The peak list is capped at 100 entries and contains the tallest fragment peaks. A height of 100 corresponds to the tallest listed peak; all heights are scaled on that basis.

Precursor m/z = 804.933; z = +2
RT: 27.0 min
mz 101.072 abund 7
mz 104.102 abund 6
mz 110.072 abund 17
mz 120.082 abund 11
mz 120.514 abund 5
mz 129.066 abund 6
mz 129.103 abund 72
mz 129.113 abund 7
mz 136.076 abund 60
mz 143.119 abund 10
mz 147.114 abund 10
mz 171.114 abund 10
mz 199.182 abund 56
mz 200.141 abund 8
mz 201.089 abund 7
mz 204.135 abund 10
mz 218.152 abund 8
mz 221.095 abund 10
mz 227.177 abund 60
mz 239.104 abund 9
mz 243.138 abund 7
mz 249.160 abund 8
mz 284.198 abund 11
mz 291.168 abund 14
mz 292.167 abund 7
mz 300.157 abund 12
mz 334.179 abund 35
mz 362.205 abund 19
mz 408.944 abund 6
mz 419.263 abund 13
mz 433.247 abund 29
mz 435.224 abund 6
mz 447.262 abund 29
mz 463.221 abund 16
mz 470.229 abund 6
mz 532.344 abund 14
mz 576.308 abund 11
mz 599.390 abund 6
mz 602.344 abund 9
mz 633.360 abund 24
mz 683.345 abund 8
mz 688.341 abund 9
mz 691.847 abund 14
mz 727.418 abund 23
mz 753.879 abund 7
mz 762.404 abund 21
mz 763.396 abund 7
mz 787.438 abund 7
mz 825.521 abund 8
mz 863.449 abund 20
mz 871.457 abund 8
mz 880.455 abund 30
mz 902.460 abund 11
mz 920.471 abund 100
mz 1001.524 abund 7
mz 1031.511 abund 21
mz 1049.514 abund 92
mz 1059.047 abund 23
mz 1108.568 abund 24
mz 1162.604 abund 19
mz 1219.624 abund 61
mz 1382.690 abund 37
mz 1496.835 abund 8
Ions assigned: y1-H2O = 129.103, Imm-Y = 136.076, internal GL-CO = 143.119, y1 = 147.114, internal GL = 171.114, a2 = 199.182, y2 = 204.135, internal YG = 221.095, b2 = 227.177, internal LE = 243.138, y3 = 291.168, internal GLE = 300.157, internal LYG = 334.179, y4 = 362.205, y5 = 433.247, b4 = 447.262, internal YGLE = 463.221, y7 = 633.360, y14++ = 691.847, y8 = 762.404, y9 = 863.449, y10-H2O = 902.460, y10 = 920.471, y11-H2O = 1031.511, y11 = 1049.514, y12 = 1162.604, y13 = 1219.624, y14 = 1382.690
Sequence: LLYGLEGTETVAASGK
Confidence in the match: 99%
Alternative assignments: none close
Modified residues: none | Formula: C71H117N17O25 | Intensity explained: 71% | Bond coverage: 13 of 15 | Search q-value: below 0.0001 | Protein match: Uncharacterized protein (C3Y92_09730, A0A4P6HK34) | Position in protein: 12-27 | Neutral mass: 1607.851 Da

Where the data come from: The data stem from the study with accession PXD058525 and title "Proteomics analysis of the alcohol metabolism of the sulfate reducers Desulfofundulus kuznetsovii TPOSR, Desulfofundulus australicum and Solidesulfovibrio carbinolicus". Sample details: material: cells; genotype: wild type; treatment: electron donor: ethanol; dose: 20 mM; medium: sulfate basal medium with cobalt and vitamin B12; time: mid-exponential phase. enzyme=trypsin. MS2 spectra: HCD, acquired on Orbitrap Exploris 480.